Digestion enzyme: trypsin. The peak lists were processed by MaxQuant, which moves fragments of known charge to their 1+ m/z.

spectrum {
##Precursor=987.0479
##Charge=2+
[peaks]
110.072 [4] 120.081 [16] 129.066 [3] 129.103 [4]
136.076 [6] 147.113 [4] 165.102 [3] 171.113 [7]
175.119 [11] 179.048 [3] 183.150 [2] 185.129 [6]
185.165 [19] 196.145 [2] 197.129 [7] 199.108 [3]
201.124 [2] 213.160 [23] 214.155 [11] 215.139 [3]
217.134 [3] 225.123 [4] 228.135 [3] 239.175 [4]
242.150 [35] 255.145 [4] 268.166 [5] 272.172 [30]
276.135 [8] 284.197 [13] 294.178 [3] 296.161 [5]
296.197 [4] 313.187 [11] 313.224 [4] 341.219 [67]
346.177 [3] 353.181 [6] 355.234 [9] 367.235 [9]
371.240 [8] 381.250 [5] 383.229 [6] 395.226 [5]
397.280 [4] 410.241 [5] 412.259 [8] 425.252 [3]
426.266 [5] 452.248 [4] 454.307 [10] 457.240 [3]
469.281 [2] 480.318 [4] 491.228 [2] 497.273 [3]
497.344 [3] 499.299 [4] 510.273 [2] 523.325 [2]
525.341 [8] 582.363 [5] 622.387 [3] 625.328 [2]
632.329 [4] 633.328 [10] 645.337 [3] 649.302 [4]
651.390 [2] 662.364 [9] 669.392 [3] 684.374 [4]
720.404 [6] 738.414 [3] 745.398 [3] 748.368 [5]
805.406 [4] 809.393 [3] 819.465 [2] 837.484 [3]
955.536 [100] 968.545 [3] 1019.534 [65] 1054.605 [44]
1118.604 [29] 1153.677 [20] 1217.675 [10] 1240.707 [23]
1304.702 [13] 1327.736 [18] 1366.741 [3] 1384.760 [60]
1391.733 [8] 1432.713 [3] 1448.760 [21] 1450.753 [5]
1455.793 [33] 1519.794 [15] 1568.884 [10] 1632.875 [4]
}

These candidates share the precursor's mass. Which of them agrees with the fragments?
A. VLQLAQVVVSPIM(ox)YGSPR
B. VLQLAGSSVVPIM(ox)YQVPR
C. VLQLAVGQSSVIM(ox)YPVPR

Answer: B
Ion types: b and y; matched: 9 for A, 20 for B and 10 for C.

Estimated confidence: 0.99
Fragment ions: 955.536 y8-CH4SO, 341.219 b3, 1019.534 y8, 1384.760 y13-CH4SO, 1054.605 y9-CH4SO, 242.150 int. LAG, 1455.793 y14-CH4SO, 272.172 y2, 1118.604 y9, 213.160 b2, 1240.707 y11-CH4SO, 1448.760 y13, 1153.677 y10-CH4SO, 185.165 a2, 1327.736 y12-CH4SO, 1519.794 y14, 1304.702 y11, 175.119 y1, 313.187 int. QLA, 1217.675 y10, 454.307 b4, 1568.884 y15-CH4SO, 355.234 int. LQL, 662.364 y5, 525.341 b5, 1391.733 y12, 371.240 y3, 383.229 int. SVVP, 136.076 imm Y, 582.363 b6, 748.368 int. PIM(ox)YQV, 255.145 y2-NH3, 499.299 y4, 649.302 int. PIM(ox)YQ, 1632.875 y15, 313.224 a3, 296.197 int. VVP, 837.484 b9-H2O, 497.344 a5, 645.337 y5-NH3, 669.392 b7, 738.414 b8-H2O, 745.398 y6-CH4SO, 809.393 y6, 651.390 b7-H2O